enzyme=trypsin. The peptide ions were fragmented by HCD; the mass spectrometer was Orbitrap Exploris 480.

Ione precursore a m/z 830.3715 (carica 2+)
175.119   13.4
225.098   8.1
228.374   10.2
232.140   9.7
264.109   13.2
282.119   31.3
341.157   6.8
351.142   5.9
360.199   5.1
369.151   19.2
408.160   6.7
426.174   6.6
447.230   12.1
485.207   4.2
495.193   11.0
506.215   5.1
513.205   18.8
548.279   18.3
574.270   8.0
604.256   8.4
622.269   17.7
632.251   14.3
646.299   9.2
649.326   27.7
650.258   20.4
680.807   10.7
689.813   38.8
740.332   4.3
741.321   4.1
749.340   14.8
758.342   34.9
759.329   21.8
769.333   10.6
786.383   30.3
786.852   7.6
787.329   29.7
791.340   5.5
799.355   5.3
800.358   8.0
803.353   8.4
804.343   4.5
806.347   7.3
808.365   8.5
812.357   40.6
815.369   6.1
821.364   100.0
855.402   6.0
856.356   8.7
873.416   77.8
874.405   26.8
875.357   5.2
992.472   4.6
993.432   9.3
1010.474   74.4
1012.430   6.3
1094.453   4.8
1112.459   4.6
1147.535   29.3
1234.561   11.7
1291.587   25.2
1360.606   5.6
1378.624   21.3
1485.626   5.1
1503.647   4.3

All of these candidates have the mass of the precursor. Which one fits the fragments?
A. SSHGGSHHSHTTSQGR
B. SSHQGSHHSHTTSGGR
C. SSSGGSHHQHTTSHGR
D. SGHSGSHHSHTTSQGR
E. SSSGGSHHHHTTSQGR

It's D: SGHSGSHHSHTTSQGR.

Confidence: secure
Identified fragments: y1 = 175.119, int. HS = 225.098, y2 = 232.140, b3-H2O = 264.109, b3 = 282.119, a4 = 341.157, b4-H2O = 351.142, y3 = 360.199, b4 = 369.151, b5-H2O = 408.160, b5 = 426.174, y4 = 447.230, a6 = 485.207, b6-H2O = 495.193, b10++ = 506.215, b6 = 513.205, y5 = 548.279, y10++ = 574.270, a7 = 622.269, b7-H2O = 632.251, y12++ = 646.299, y6 = 649.326, b7 = 650.258, y13-H2O++ = 680.807, y13++ = 689.813, y14-H2O++ = 749.340, y14++ = 758.342, a8 = 759.329, y7 = 786.383, y15++ = 786.852, b8 = 787.329, precursor-H2O++ = 821.364, y8-H2O = 855.402, y8 = 873.416, y9-H2O = 992.472, y9 = 1010.474, b11-H2O = 1094.453, b11 = 1112.459, y10 = 1147.535, y11 = 1234.561, y12 = 1291.587, y13-H2O = 1360.606, y13 = 1378.624, b15 = 1485.626